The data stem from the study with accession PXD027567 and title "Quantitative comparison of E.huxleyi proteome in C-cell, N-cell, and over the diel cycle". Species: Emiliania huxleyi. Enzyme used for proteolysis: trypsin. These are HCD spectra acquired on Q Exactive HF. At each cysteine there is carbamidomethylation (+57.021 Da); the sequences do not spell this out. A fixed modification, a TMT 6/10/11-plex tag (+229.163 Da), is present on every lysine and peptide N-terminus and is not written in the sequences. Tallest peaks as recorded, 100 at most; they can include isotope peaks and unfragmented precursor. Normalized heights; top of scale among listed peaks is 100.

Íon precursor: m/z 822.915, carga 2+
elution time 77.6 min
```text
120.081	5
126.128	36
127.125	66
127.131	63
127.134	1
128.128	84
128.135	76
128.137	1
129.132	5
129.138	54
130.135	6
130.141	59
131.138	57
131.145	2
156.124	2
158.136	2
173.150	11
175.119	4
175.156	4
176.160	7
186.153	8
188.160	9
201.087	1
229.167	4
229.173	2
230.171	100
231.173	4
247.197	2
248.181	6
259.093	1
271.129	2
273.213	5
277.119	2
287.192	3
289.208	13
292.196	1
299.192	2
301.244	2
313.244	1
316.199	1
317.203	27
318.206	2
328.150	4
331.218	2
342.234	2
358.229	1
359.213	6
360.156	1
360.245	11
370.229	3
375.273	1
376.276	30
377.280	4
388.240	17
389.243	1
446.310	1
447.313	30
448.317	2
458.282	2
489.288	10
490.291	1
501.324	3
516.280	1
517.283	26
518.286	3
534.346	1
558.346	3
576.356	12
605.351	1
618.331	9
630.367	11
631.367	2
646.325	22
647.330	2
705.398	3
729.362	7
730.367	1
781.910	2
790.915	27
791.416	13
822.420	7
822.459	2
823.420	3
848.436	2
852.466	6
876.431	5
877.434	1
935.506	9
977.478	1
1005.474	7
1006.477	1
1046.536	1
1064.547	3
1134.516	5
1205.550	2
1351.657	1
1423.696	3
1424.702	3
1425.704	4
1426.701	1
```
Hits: {"SAEEM(+15.99)FEEAK": "high"}
Modified residues: oxidation on M5
Calculated mass: 1643.8118 Da
Bonds covered: 9 of 9
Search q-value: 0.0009
Protein: 60S ribosomal protein L6 (EHUX00137_LOCUS25128, A0A7S3WJL4)
Species: Emiliania huxleyi
Precursor neutral mass: 1643.815 Da
Annotation: 376.276 is y1 +K, 447.313 is y2 +A, 576.356 is y3 +E, 705.398 is y4 +E, 852.466 is y5 +F, 317.203 is b1 +S, 388.240 is b2 +A, 517.283 is b3 +E, 646.325 is b4 +E, 558.346 is y3-H2O, 935.506 is y6-CH4SO, 1064.547 is y7-CH4SO, 370.229 is b2-H2O, 729.362 is b5-CH4SO, 876.431 is b6-CH4SO, 1005.474 is b7-CH4SO, 1134.516 is b8-CH4SO, 1205.550 is b9-CH4SO, 289.208 is a1, 360.245 is a2, 489.288 is a3, 618.331 is a4, 790.915 is prec-CH4SO++, 201.087 is internal AE, 259.093 is internal EE, 277.119 is internal FE, 120.081 is F immonium, 230.171 is tag ion, 126.128 is reporter, 127.125 is reporter, 127.131 is reporter, 127.134 is reporter, 128.128 is reporter, 128.135 is reporter, 128.137 is reporter, 129.132 is reporter, 129.138 is reporter, 130.135 is reporter, 130.141 is reporter, 131.138 is reporter, 131.145 is reporter, 231.173 is tag ion 13C, 318.206 is b1 13C, 377.280 is y1 13C, 389.243 is b2 13C, 448.317 is y2 13C, 490.291 is a3 13C, 518.286 is b3 13C, 647.330 is b4 13C, 730.367 is b5-CH4SO 13C, 791.416 is prec-CH4SO++ 13C, 877.434 is b6-CH4SO 13C, 1006.477 is b7-CH4SO 13C